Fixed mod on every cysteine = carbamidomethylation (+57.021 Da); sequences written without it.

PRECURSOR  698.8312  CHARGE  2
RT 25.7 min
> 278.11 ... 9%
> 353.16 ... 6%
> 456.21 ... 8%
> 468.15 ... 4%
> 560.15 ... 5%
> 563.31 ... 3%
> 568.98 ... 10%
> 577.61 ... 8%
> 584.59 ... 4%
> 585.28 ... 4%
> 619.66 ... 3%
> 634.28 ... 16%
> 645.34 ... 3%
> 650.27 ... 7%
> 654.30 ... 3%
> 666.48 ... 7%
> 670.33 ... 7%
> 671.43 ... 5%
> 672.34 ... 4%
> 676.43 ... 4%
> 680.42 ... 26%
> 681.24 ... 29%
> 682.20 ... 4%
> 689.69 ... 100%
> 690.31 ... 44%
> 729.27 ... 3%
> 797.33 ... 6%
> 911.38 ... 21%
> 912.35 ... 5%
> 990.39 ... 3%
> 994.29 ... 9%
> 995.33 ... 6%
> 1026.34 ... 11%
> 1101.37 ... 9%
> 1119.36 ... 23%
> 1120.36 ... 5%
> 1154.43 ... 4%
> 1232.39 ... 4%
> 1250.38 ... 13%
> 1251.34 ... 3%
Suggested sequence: ELQDNFSREMK (firm, 99%)
Modifications: none
Molecular formula: C58H93N17O21S
Error: +1.8 ppm
Intensity explained: 64%
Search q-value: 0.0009
Peak assignments: 278.11 y2, 563.31 y4, 650.27 y5, 797.33 y6, 911.38 y7, 456.21 y7(2+), 1026.34 y8, 1154.43 y9, 577.61 y9(2+), 634.28 y10(2+), 990.39 b8, 1119.36 b9, 560.15 b9(2+), 1250.38 b10, 568.98 y9-H2O(2+), 353.16 b3-H2O, 468.15 b4-H2O, 729.27 b6-H2O, 1101.37 b9-H2O, 1232.39 b10-H2O, 689.69 p-H2O(2+), 912.35 y7 iso1, 1120.36 b9 iso1, 1251.34 b10 iso1

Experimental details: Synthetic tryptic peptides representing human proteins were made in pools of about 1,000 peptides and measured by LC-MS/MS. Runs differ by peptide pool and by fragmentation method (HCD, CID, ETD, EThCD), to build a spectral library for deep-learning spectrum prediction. Acquired on Orbitrap Fusion ETD with CID. MS2 resolution: low (0.5 m/z tolerance). Origin: chemical peptide synthesis.